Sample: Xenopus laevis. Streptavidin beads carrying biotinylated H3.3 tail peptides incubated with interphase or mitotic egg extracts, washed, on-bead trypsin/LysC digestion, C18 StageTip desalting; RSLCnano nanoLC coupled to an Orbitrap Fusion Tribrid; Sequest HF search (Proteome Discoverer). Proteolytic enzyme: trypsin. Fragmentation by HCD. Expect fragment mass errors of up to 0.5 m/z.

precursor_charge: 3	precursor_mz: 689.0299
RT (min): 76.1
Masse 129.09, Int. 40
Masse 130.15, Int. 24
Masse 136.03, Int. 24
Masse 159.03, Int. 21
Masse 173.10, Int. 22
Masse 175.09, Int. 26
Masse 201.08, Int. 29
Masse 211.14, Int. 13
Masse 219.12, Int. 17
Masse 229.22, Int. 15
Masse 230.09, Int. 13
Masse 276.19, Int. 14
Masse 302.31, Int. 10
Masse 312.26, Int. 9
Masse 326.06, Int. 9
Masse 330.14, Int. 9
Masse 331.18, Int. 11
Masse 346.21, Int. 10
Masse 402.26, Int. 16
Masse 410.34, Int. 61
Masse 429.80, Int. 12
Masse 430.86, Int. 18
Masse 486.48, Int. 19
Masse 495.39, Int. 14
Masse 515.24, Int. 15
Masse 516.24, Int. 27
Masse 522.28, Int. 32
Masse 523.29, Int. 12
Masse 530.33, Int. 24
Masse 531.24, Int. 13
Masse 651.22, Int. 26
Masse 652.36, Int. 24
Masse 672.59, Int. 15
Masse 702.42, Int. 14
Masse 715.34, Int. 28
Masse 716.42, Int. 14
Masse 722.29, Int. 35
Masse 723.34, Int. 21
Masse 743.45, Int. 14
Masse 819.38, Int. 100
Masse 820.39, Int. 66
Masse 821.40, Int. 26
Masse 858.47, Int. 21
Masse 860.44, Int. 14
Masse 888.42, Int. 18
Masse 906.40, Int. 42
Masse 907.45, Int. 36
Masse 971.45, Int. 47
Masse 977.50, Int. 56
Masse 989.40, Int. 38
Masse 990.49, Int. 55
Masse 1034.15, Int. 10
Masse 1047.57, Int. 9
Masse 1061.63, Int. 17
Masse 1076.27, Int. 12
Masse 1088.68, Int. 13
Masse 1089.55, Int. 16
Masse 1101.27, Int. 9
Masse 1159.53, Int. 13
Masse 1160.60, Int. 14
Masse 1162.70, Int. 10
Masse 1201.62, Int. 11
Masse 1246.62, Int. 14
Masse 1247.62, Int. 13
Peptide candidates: {"IDLQRDFTVASPAEFVTR": "99%"}
PTMs: none; Molecular formula: C92H145N25O29; Calculated mass: 2064.0640 Da; Error: +1.9 ppm; Matched intensity: 48%; Bond coverage: 10 of 17; Measured neutral mass: 2064.068 Da
Annotation: 175.09 [y1], 276.19 [y2], 522.28 [y4], 651.22 [y5], 722.29 [y6], 819.38 [y7], 410.34 [y7++], 906.40 [y8], 977.50 [y9], 888.42 [b7], 989.40 [b8], 495.39 [b8++], 1159.53 [b10], 1246.62 [b11], 672.59 [b12++], 211.14 [b2-H2O], 971.45 [b8-H2O], 201.08 [a2], 860.44 [a7], 523.29 [y4 M+1], 820.39 [y7 M+1], 1247.62 [b11 M+1]